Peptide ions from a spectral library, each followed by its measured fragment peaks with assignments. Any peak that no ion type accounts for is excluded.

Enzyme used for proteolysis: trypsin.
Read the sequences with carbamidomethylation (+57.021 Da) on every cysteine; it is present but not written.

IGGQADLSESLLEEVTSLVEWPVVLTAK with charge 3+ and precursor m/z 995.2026
213.160	9	int(LV)
215.139	13	int(LT)
218.150	14	y2
229.118	12	int(DL)
241.081	9	int(EE-H2O)
243.111	4	int(GGQ)
243.134	19	int(LE)
259.093	20	int(EE)
296.197	42	int(PVV)
319.198	14	y3
372.178	8	int(LEE)
409.280	8	int(PVVL)
432.280	28	y4
485.262	4	int(LLEE)
524.245	10	b6-H2O
531.351	20	y5
542.256	19	b6
655.334	23	b7
727.473	100	y7
913.551	89	y8
940.446	20	b10-H2O
941.432	5	b10-NH3
958.459	14	b10
1042.587	57	y9
1053.529	22	b11-H2O
1071.533	33	b11
1141.675	61	y10
1184.627	13	b12
1442.715	22	b14
Match confidence: 99%

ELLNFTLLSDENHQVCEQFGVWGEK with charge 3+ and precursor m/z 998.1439
215.139	88	a2
225.123	5	b2-H2O
227.176	4	int(LL)
228.134	33	int(LN)
234.124	4	int(NF-CO)
243.134	53	b2
249.123	4	int(FT)
258.106	5	int(EQ)
258.145	16	y2-H2O
262.118	17	int(NF)
276.158	5	y2
333.179	39	y3
338.207	11	b3-H2O
356.217	6	b3
373.148	4	int(WGE)
418.140	3	int(CEQ)
519.257	100	y4
618.324	7	y5
675.347	38	y6
822.414	31	y7
1188.541	8	y20++
1239.551	37	y10
1338.623	22	y11
1466.663	5	y12
Match confidence: 99%

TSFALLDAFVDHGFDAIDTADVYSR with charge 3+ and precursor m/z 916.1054
189.087	20	b2
318.146	66	b3-H2O
334.143	14	int(DAF)
336.156	27	b3
389.181	13	b4-H2O
407.193	18	b4
425.215	9	y3
524.283	78	y4
604.282	16	y11-H2O++
639.306	10	y5
710.350	9	y6
811.397	100	y7
926.422	72	y8
1039.503	19	y9
1110.550	57	y10
1225.575	22	y11
1372.643	12	y12
1374.658	12	b13
1429.670	96	y13
1566.728	47	y14
Match confidence: 99%

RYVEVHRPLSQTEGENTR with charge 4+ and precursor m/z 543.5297
175.119	6	y1
187.072	3	int(EG)
276.167	3	y2
279.634	2	y5-H2O++
373.181	3	y3-NH3
390.209	25	y3
470.759	10	b7++
520.288	3	a4
548.282	35	b4
559.249	3	y5-NH3
575.830	5	b9++
576.271	100	y5
647.351	10	b5
687.306	24	y6-H2O
705.319	28	y6
784.408	5	b6
806.369	23	y7
923.491	3	b7-NH3
1209.679	9	a10
1219.670	61	b10-H2O
1237.679	29	b10
1337.738	32	a11
1365.738	41	b11
1448.767	19	b12-H2O
Match confidence: 99%

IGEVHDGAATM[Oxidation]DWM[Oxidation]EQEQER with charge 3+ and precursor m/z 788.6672
171.114	9	b2
175.119	45	y1
432.220	10	y3
561.265	53	y4
651.311	11	b6
672.307	10	y5-NH3
689.323	37	y5
779.358	10	b8
800.354	28	y6-H2O
818.361	100	y6
850.402	19	b9
901.408	42	y7-CH4SO
933.439	20	b10-H2O
965.405	45	y7
1213.532	11	b12
Match confidence: 99%